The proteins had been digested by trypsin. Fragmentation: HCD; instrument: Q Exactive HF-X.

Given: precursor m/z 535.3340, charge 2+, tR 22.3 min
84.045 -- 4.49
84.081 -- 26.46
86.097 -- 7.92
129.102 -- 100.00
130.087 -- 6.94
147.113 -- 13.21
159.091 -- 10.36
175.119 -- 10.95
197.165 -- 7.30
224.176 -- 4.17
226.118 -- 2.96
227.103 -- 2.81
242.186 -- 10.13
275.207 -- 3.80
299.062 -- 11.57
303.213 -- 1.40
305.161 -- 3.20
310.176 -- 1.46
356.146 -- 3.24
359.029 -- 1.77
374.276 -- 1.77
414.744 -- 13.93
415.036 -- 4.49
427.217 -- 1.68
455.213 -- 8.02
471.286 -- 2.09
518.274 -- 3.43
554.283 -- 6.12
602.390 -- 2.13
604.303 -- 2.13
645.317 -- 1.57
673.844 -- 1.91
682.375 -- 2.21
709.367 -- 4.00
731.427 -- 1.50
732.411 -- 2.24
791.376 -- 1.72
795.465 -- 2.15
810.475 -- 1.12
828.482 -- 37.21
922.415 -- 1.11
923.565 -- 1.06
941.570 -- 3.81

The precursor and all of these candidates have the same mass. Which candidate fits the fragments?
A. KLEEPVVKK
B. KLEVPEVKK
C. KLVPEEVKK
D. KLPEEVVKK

KLPEEVVKK, candidate D.

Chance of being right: 0.99
Assignments: 84.045 Imm-E-18 | 84.081 Imm-K-17 | 86.097 Imm-L/I | 129.102 y1-18 | 130.087 y1-17 | 147.113 y1 | 224.176 b2-18 | 242.186 b2 | 275.207 y2 | 356.146 int. PEE | 374.276 y3 | 414.744 y7^2 | 455.213 int. PEEV | 471.286 y8^2 | 554.283 int. PEEVV | 602.390 y5 | 682.375 int. PEEVVK | 731.427 y6 | 795.465 b7 | 810.475 y7-18 | 828.482 y7 | 923.565 b8 | 941.570 y8